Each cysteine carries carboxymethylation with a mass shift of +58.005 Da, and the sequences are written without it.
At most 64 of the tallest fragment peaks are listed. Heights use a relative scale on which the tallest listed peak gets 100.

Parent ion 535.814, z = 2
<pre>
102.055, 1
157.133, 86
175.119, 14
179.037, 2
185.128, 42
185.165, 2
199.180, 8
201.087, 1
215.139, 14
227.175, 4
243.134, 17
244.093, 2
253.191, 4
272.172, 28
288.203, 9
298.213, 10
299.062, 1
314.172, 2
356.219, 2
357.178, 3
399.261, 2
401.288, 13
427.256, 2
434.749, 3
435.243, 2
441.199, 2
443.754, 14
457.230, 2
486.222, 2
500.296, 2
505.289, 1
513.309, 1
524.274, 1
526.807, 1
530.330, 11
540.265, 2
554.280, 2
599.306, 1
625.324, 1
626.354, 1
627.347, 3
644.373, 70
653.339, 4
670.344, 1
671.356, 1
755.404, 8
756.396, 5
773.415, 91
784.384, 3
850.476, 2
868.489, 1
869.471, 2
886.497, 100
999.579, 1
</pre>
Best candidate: ALLENELLR (0.99)
Monoisotopic mass: 1069.6132 Da; Intensity explained: 90%; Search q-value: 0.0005
Annotated peaks: 102.055 [E immonium] | 157.133 [a_2] | 175.119 [y_1] | 185.128 [b_2] | 199.180 [int. LL-CO] | 215.139 [int. LE-CO] | 227.175 [int. LL] | 243.134 [int. LE] | 244.093 [int. EN] | 288.203 [y_2] | 298.213 [b_3] | 356.219 [int. LLE] | 357.178 [int. LEN] | 399.261 [a_4] | 401.288 [y_3] | 427.256 [b_4] | 434.749 [y_7-H2O²⁺] | 435.243 [y_7-NH3²⁺] | 443.754 [y_7²⁺] | 486.222 [int. LENE] | 500.296 [y_8²⁺] | 524.274 [b_5-NH3] | 526.807 [parent-H2O²⁺] | 530.330 [y_4] | 627.347 [y_5-NH3] | 644.373 [y_5] | 670.344 [b_6] | 755.404 [y_6-H2O] | 756.396 [y_6-NH3] | 773.415 [y_6] | 868.489 [y_7-H2O] | 869.471 [y_7-NH3] | 886.497 [y_7] | 999.579 [y_8]

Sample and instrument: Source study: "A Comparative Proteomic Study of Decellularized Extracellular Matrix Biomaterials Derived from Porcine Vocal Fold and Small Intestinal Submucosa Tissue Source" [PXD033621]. The sample derives from Sus scrofa. Recorded for this sample: material: small intestinal submucosa; treatment: decellularized (commercial). Proteins were digested with trypsin. The mass spectrometer was Orbitrap Fusion.